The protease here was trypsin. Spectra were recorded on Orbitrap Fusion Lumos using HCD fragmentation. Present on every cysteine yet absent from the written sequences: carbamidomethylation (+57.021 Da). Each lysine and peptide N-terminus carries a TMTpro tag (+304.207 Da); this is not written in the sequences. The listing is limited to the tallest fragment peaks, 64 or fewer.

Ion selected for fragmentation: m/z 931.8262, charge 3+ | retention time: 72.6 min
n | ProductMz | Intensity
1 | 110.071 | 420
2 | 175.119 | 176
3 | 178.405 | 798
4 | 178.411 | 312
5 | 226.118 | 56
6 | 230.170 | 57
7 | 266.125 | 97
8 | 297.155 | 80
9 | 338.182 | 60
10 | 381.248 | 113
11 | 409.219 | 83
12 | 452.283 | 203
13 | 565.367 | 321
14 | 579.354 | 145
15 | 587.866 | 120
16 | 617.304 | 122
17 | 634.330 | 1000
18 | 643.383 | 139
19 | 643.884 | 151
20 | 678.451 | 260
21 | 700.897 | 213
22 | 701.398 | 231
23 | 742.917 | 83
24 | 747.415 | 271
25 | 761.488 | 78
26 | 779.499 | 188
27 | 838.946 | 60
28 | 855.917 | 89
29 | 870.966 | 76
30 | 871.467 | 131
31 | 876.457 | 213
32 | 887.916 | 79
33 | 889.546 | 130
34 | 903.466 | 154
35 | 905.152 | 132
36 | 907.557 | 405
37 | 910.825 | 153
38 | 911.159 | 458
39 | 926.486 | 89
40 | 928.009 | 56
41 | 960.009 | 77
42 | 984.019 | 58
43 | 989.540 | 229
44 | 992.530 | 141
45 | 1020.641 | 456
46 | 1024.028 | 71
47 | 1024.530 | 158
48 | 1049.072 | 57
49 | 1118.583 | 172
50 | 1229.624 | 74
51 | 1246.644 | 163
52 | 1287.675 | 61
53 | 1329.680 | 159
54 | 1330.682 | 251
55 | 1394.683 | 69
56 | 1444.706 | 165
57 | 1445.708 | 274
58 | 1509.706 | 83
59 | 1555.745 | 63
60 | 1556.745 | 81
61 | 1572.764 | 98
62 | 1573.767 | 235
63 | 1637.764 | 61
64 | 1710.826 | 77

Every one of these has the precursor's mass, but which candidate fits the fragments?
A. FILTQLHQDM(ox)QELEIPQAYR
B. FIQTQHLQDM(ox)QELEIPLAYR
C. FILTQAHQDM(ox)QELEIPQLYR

A - FILTQLHQDM(ox)QELEIPQAYR. Matched b and y ions: 19 for A, 5 for B and 7 for C.

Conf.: 99%
Interpreted peaks: 175.12 y1; 338.18 y2; 409.22 y3; 634.33 y5; 747.42 y6; 876.46 y7; 989.54 y8; 1118.58 y9; 1246.64 y10; 452.28 b1; 565.37 b2; 678.45 b3; 779.50 b4; 907.56 b5; 1020.64 b6; 579.35 b7^2+; 643.38 b8^2+; 700.90 b9^2+; 1024.03 b14^2+; 617.30 y5-NH3; 1229.62 y10-NH3; 1329.68 y11-CH4SO; 1444.71 y12-CH4SO; 1572.76 y13-CH4SO; 761.49 b4-H2O; 889.55 b5-H2O; 226.12 PQ internal; 266.13 HQ internal; 297.16 PQA internal; 110.07 immonium H; 643.88 b8^2+ isotope; 701.40 b9^2+ isotope; 1024.53 b14^2+ isotope; 1330.68 y11-CH4SO isotope; 1445.71 y12-CH4SO isotope